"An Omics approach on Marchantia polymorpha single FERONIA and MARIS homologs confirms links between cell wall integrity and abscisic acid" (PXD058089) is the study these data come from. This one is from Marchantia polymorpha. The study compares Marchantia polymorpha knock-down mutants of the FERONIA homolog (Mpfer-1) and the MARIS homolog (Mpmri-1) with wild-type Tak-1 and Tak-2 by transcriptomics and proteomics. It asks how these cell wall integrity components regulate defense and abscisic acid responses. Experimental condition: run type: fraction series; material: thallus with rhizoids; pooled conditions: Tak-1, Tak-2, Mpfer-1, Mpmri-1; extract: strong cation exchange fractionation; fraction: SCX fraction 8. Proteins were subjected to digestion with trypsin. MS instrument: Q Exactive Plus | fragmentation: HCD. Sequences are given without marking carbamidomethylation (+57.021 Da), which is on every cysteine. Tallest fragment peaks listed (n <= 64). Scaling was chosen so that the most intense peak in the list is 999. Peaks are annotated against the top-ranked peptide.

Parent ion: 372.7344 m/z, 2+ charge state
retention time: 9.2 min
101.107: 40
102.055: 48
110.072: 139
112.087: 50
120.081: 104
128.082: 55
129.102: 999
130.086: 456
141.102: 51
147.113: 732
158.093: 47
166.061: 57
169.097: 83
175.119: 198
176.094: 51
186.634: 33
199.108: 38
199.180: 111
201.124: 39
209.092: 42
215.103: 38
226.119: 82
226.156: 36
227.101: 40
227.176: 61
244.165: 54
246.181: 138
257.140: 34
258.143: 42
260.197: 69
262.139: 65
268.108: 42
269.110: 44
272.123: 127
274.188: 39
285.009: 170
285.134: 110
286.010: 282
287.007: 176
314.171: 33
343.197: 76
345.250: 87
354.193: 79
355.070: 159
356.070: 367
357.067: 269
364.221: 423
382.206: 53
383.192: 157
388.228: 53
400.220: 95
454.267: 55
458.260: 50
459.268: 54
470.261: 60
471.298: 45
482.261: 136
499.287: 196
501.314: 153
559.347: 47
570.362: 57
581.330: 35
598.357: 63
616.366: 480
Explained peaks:
  101.11 a1
  129.10 y1-H2O
  130.09 y1-NH3
  147.11 y1
  169.10 b2-NH3
  246.18 y2
  272.12 int GVD
  314.17 int VDV
  345.25 y3
  364.22 p-NH3^2
  382.21 b4-H2O
  383.19 b4-NH3
  400.22 b4
  482.26 b5-NH3
  499.29 b5
  559.35 y5
  570.36 a6
  581.33 b6-NH3
  598.36 b6
  616.37 y6
Assignment: KGVDVVK
ID confidence: 0.99
Alternative assignments: none
PTMs: none
Formula: C33H61N9O10
Theoretical neutral mass: 743.4541 Da
Precursor mass error: +0.1 ppm
Explained intensity: 53%